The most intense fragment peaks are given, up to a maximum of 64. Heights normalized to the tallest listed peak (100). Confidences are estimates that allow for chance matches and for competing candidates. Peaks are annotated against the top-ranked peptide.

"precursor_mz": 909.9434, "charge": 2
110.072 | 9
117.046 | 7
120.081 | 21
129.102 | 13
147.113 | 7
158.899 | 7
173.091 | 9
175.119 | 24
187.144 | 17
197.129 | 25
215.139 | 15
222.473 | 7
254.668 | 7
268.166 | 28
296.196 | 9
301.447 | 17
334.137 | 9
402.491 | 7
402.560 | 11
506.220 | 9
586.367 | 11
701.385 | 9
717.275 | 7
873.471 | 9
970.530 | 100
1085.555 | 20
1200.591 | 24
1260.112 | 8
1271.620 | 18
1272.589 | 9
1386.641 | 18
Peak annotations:
immonium F	120.081
int TA	173.091
y1	175.119
a2	187.144
b2-H2O	197.129
b2	215.139
b3-H2O	268.166
int AFD	334.137
y5	586.367
y6	701.385
y8	873.471
y9	970.530
y10	1085.555
y11	1200.591
y12	1271.620
y13	1386.641
Leading candidate: ITAFDADDPATDNALLR, very high
Modified residues: none; Matched intensity: 73%; Order not fixed by the main ion series: I1-T2, A3-F4, A10-T11, N13-L16

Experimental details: Organism: Sus scrofa domesticus. The proteins were cleaved with trypsin. Acquisition details: instrument Q Exactive HF, fragmentation HCD.